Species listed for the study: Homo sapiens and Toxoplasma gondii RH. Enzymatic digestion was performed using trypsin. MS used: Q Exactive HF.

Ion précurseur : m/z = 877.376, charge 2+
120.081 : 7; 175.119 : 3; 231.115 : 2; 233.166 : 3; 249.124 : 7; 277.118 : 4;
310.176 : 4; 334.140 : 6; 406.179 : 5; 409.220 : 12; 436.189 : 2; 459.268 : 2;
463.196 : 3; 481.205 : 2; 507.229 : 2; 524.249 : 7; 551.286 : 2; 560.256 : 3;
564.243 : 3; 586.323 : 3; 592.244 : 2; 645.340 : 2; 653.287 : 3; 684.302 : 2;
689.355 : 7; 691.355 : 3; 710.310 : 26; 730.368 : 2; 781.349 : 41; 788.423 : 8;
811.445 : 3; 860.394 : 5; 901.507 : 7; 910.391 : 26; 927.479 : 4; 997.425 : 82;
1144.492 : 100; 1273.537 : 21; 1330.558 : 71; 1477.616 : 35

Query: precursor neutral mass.
First m/z − 1.00728, then × 2: 1752.737 Da.

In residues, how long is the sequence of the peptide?
Residue count: 15.

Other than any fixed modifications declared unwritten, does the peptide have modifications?
No modification to report.

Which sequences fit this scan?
{"EFFGEFSEAGEDSFR": "99%"}

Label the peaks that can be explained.
- y10, 1144.492
- y9, 997.425
- y12, 1330.558
- y7, 781.349
- y13, 1477.616
- y6, 710.310
- y8, 910.391
- y11, 1273.537
- y3, 409.220
- a2, 249.124
- y4, 524.249
- immonium F, 120.081
- int(FGE), 334.140
- b3-H2O, 406.179
- b2, 277.118
- b4-H2O, 463.196
- y5, 653.287
- y1, 175.119
- b5-H2O, 592.244
- b4, 481.205